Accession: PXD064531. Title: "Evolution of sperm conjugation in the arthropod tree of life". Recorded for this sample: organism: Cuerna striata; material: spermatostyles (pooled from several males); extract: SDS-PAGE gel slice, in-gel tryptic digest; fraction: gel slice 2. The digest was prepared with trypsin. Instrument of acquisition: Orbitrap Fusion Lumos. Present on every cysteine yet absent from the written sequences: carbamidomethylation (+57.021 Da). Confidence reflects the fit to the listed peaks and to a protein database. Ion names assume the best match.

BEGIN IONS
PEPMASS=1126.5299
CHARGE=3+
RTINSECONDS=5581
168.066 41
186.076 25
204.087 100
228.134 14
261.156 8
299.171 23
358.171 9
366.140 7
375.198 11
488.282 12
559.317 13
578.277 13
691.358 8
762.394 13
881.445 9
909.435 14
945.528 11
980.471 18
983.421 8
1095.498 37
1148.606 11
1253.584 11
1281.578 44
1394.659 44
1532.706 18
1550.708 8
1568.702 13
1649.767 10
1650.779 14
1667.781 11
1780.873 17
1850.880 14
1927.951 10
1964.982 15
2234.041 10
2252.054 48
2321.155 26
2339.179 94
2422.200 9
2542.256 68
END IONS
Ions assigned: 261.156 = y2 | 375.198 = y3 | 488.282 = y4 | 559.317 = y5 | 945.528 = y9 | 1927.951 = y18 | 228.134 = b2 | 299.171 = b3 | 909.435 = b9 | 980.471 = b10 | 1095.498 = b11 | 1281.578 = b12 | 1394.659 = b13 | 1667.781 = b16 | 1780.873 = b17 | 1964.982 = b19 | 358.171 = y3-17 | 1550.708 = b15-18 | 1649.767 = b16-18 | 1650.779 = b16-17 | 881.445 = a9 | 1253.584 = a12 | 168.066 = HexNAc-2H2O oxonium | 186.076 = HexNAc-H2O oxonium | 204.087 = HexNAc oxonium | 366.140 = HexHexNAc oxonium | 2339.179 = Y0 | 2542.256 = Y1
Peptide call: LNALGESSHADWISSVLALNNK, glycosylated (about 1038 Da of glycan, composition uncertain)
Reliability: 0.90
Next best: none in contention
Neutral mass: 3376.568 Da